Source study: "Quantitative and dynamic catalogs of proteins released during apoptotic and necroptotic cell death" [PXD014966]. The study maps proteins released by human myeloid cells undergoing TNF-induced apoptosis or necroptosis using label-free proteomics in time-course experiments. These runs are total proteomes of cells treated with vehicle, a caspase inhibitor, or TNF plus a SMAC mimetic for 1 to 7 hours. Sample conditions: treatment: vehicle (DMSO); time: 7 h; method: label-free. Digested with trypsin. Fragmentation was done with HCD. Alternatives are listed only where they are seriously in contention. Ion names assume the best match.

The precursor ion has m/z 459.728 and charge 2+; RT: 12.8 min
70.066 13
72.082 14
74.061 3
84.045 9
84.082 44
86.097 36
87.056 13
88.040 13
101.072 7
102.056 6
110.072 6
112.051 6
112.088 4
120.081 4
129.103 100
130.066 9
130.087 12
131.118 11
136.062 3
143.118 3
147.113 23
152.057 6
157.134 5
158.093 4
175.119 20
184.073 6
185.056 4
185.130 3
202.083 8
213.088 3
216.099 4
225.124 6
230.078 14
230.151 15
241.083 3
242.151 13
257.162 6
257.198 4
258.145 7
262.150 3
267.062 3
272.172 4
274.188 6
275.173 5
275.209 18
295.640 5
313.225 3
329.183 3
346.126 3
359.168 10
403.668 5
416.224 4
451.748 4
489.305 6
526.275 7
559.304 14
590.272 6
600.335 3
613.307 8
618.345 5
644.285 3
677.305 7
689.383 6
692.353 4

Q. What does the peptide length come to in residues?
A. 8 residues long.

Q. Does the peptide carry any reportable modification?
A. No reportable modification.

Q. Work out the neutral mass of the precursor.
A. 917.441 Da, which is the difference m/z − 1.00728 multiplied by 2.

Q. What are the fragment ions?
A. 129.103 [y1-H2O]; 84.082 [immonium K-NH3]; 86.097 [immonium L/I]; 147.113 [y1]; 230.078 [b2]; 88.040 [immonium D]; 87.056 [a1]; 130.087 [y1-NH3]; 84.045 [immonium E-H2O]; 202.083 [a2]; 101.072 [immonium Q]; 258.145 [y2-NH3]; 102.056 [immonium E]; 489.305 [y4]; 689.383 [y6]; 257.162 [y2-H2O]; 275.173 [y2]; 618.345 [y5]; 74.061 [immonium T]; 600.335 [y5-H2O]; 644.285 [b6]

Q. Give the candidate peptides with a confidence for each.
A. NDAETLQK (99%)

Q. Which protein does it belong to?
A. Condensin complex subunit 3 (NCAPG, Q9BPX3), residues 552 to 559.

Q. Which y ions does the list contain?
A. y1, y2, y4, y5 and y6.